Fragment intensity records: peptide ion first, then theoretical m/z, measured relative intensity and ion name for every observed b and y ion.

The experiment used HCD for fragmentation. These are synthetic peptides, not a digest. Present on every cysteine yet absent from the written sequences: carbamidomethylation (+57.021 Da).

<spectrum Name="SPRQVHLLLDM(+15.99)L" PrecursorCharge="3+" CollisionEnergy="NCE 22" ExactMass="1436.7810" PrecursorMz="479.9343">
<mass>132.102 279.137 353.193 409.735 466.277 522.819 580.333 653.850 705.379 818.463 931.547</mass>
<rel>212 25 25 51 65 96 908 1000 20 11 15</rel>
<ion>"y1" "y2" "b6²⁺" "b7²⁺" "b8²⁺" "b9²⁺" "b10²⁺" "b11²⁺" "b6" "b7" "b8"</ion>
</spectrum>

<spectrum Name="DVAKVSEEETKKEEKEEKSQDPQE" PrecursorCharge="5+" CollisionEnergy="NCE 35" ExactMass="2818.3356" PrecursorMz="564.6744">
<mass>148.060 215.103 276.119 286.140 373.172 414.235 513.303 544.759 577.632 600.335 608.806 611.634 663.660 672.854 706.358 729.378 735.369 737.375 778.055 801.896 816.398 858.420</mass>
<rel>1000 343 26 59 33 31 78 14 34 42 44 15 19 21 30 50 15 34 72 21 75 23</rel>
<ion>"y1" "b2" "y2" "b3" "y3" "b4" "b5" "b10²⁺" "b15³⁺" "b6" "b11²⁺" "y15³⁺" "b17³⁺" "b12²⁺" "b18³⁺" "b7" "b19³⁺" "b13²⁺" "b20³⁺" "b14²⁺" "b21³⁺" "b8"</ion>
</spectrum>

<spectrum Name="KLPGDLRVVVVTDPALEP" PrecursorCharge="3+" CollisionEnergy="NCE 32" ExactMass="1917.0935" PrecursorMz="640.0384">
<mass>116.071 242.186 245.113 511.287 539.343 588.877 639.401 696.914 745.440 780.959 837.501 902.022 1392.821</mass>
<rel>1000 155 26 25 24 26 79 416 84 304 103 36 40</rel>
<ion>"y1" "b2" "y2" "b5" "b10²⁺" "b11²⁺" "b12²⁺" "b13²⁺" "b14²⁺" "b15²⁺" "b16²⁺" "b17²⁺" "b13"</ion>
</spectrum>

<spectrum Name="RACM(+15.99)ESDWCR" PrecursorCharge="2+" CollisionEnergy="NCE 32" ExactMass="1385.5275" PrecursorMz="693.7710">
<mass>175.119 228.146 335.150 521.229 636.256 664.254 723.288 852.331 866.313 1052.392 1212.423 1230.434</mass>
<rel>229 15 31 1000 36 49 109 36 390 62 37 39</rel>
<ion>"y1" "b2" "y2" "y3" "y4" "b5" "y5" "y6" "b7" "b8" "b9" "y9"</ion>
</spectrum>

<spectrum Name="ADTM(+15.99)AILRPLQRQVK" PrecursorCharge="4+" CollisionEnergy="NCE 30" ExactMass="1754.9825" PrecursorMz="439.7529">
<mass>147.113 187.071 246.181 288.119 329.703 342.217 374.240 379.912 417.607 434.772 435.154 441.286 490.298 512.822 523.980 530.341 537.300 562.322 569.364 625.906 658.399 661.425 734.943 868.536</mass>
<rel>130 155 6 11 5 12 6 28 42 23 27 148 163 62 184 7 10 62 333 336 10 1000 202 29</rel>
<ion>"y1" "b2" "y2" "b3" "y5²⁺" "y8³⁺" "y3" "y9³⁺" "y10³⁺" "y7²⁺" "b4" "y11³⁺" "y12³⁺" "y8²⁺" "y13³⁺" "y4" "b14³⁺" "y14³⁺" "y9²⁺" "y10²⁺" "y5" "y11²⁺" "y12²⁺" "y7"</ion>
</spectrum>

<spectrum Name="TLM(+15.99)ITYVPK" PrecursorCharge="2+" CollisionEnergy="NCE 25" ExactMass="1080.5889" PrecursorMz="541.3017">
<mass>147.113 215.139 244.166 304.176 343.234 362.174 434.236 475.258 490.778 506.297 576.306 607.345 720.429 739.370 838.438 867.464 935.491 980.549</mass>
<rel>27 464 507 2 76 188 420 41 193 71 28 277 422 26 54 1000 6 13</rel>
<ion>"y1" "b2" "y2" "y5²⁺" "y3" "b3" "y7²⁺" "b4" "y8²⁺" "y4" "b5" "y5" "y6" "b6" "b7" "y7" "b8" "y8"</ion>
</spectrum>

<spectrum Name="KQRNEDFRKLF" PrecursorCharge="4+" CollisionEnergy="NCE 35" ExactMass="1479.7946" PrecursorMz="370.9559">
<mass>166.086 207.135 257.161 279.170 282.187 328.677 355.721 358.853 386.191 401.551 407.265 408.888 413.235 451.574 459.725 537.776 563.366 601.823 710.435 771.374 825.462</mass>
<rel>970 9 10 55 124 42 1000 86 176 26 19 7 17 116 21 426 307 29 23 31 14</rel>
<ion>"y1" "b3²⁺" "b2" "y2" "y4²⁺" "b5²⁺" "y5²⁺" "b8³⁺" "b6²⁺" "b9³⁺" "y3" "y9³⁺" "y6²⁺" "y10³⁺" "b7²⁺" "b8²⁺" "y4" "b9²⁺" "y5" "b6" "y6"</ion>
</spectrum>

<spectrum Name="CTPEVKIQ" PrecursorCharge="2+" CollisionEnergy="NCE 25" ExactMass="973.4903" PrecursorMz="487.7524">
<mass>147.076 260.160 262.086 357.213 388.255 407.737 414.718 487.324 587.249 616.366 713.419 715.344 814.467 828.428</mass>
<rel>44 24 470 632 65 30 2 75 15 33 1000 3 13 15</rel>
<ion>"y1" "y2" "b2" "y6²⁺" "y3" "y7²⁺" "b7²⁺" "y4" "b5" "y5" "y6" "b6" "y7" "b7"</ion>
</spectrum>

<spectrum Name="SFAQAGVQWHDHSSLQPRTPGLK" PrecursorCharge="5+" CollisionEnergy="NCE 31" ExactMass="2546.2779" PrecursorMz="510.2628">
<mass>147.113 235.108 306.145 414.271 434.203 440.918 479.260 505.241 524.946 562.262 586.973 592.343 629.659 660.873 662.682 678.329 681.689 705.368 718.386 768.473 786.916 879.955</mass>
<rel>274 361 64 43 59 58 63 55 162 50 244 71 233 184 157 332 461 1000 144 151 190 117</rel>
<ion>"y1" "b2" "b3" "y4" "b4" "y12³⁺" "y13³⁺" "b5" "y14³⁺" "b6" "y15³⁺" "y11²⁺" "y16³⁺" "y12²⁺" "y17³⁺" "b18³⁺" "y18³⁺" "y19³⁺" "y13²⁺" "y7" "y14²⁺" "y15²⁺"</ion>
</spectrum>

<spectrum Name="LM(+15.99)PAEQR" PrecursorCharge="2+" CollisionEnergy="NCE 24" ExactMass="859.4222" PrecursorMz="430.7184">
<mass>261.127 300.659 303.178 374.176 432.220 503.257 600.310 747.345</mass>
<rel>347 131 49 56 12 13 1000 11</rel>
<ion>"b2" "y5²⁺" "y2" "y6²⁺" "y3" "y4" "y5" "y6"</ion>
</spectrum>

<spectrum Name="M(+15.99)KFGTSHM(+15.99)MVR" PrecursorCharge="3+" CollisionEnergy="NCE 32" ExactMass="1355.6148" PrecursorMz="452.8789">
<mass>175.119 274.187 276.138 345.165 388.681 423.206 439.205 467.715 480.228 541.250 552.263 605.297 668.307 689.322 776.354 877.402 934.423</mass>
<rel>1000 104 173 385 168 108 88 310 285 521 600 66 58 178 136 56 105</rel>
<ion>"y1" "y2" "b2" "y5²⁺" "y6²⁺" "b3" "y7²⁺" "y8²⁺" "b4" "y9²⁺" "y4" "y10²⁺" "b6" "y5" "y6" "y7" "y8"</ion>
</spectrum>